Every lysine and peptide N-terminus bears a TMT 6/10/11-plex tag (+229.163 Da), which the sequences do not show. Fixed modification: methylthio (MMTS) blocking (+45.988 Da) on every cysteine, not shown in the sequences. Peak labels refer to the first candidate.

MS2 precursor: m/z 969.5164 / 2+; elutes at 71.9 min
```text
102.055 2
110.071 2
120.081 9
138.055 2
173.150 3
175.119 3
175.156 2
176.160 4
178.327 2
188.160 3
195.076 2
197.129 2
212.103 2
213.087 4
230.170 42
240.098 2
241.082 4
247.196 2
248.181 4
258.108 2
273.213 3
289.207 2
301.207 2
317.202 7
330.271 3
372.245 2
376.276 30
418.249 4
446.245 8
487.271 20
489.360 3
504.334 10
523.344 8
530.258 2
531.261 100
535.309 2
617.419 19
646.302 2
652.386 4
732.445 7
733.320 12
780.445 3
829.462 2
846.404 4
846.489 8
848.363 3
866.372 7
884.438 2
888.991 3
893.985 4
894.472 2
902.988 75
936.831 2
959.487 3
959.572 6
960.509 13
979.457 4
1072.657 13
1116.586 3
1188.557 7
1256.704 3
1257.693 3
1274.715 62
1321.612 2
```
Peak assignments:
376.276 y1
504.334 y2
617.419 y3
732.445 y4
846.489 y5
959.572 y6
1072.657 y7
1274.715 y9
317.202 b1
446.245 b2
866.372 b5
979.457 b6
1321.612 b9
829.462 y5-NH3
1256.704 y9-H2O
1257.693 y9-NH3
646.302 b3-H2O
848.363 b5-H2O
289.207 a1
418.249 a2
960.509 precursor-H2O 2+
102.055 imm E
230.170 tag ion
Peptide: SEW(diox)SDLLNDLQK
Match probability: 0.90
Chemical formula: C79[13C]8H138N18[15N]2O29
Intensity explained: 44%
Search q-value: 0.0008
Source protein: ATP-dependent 6-phosphofructokinase, muscle type (Pfkm, P47857)
Residues: 130-141
Organism: Mus musculus
Stretches of unproven order: S4-D5

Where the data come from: Species sampled: Mus musculus. Recorded for this sample: strain: C57BL/6J; material: quadriceps muscle; extract: TiO2 phosphopeptide enrichment (acetyl-lysine flow-through); sex: male; mixed groups: young, aged, aged + Corylin, pooled reference. Cleaved with trypsin. Which instrument? Orbitrap Fusion Lumos.